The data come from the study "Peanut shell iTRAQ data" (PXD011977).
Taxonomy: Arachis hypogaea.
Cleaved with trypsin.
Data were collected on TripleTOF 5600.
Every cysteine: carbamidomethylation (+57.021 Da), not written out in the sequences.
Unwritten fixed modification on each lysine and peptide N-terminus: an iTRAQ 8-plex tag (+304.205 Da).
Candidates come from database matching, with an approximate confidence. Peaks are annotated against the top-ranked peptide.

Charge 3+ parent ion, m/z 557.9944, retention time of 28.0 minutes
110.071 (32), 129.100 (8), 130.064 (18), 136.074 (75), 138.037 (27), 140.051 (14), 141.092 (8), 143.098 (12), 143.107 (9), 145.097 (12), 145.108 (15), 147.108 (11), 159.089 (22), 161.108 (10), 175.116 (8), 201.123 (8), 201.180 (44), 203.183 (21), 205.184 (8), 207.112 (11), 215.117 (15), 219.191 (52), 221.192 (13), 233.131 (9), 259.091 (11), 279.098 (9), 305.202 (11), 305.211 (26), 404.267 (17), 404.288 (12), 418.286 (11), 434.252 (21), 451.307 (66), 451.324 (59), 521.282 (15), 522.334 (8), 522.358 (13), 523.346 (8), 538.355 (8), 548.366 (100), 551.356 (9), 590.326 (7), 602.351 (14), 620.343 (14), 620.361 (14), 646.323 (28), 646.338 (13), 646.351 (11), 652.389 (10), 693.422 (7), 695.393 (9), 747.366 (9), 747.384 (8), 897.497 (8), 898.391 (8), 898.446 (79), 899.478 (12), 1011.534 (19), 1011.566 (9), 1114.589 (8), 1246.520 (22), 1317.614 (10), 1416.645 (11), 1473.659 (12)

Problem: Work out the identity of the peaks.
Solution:
451.324,y1
548.366,y2
434.252,b1
521.282,b2
620.361,b3
898.446,b5
1011.534,b6
602.351,b3-18
136.074,immonium Y
305.211,cleaved tag

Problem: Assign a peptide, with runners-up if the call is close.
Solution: ESVYDLLPK
Match probability: 0.99

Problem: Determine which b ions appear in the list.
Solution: b1, b2, b3, b5 and b6.